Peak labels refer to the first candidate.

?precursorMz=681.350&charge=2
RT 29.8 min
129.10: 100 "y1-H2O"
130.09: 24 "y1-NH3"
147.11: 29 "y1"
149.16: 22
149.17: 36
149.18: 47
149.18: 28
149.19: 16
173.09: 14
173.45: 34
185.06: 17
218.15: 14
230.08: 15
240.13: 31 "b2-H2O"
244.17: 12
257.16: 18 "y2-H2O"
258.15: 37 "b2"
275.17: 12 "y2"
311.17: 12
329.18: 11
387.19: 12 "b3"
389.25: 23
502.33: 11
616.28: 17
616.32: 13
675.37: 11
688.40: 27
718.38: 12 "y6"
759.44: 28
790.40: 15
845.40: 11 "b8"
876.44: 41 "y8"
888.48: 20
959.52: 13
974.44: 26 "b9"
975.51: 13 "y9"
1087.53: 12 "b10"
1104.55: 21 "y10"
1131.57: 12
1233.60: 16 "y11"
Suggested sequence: KEEVGTSNEIQK
Confidence: 99%
Modified residues: none; Formula: C56H96N16O23; Bonds covered: 9 of 11; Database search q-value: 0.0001; Source protein: ABC transporter, substrate-binding protein (troA, D5RAS6); Protein positions: 28-39; Precursor neutral mass: 1360.685 Da

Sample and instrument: The sample was prepared from Fusobacterium nucleatum subsp. nucleatum ATCC 23726. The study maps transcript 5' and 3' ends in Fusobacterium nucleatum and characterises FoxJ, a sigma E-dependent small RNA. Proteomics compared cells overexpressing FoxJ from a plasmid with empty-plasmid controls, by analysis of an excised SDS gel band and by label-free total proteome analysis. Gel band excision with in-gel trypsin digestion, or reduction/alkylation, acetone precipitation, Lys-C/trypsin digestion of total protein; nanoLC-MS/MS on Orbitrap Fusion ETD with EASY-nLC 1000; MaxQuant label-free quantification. Conditions of this sample: strain: ATCC 23726; material: cells; genome: NZ_CP028109.1. The protein sample was treated with trypsin for digestion. The spectra come from Orbitrap Fusion, and fragmentation was by HCD.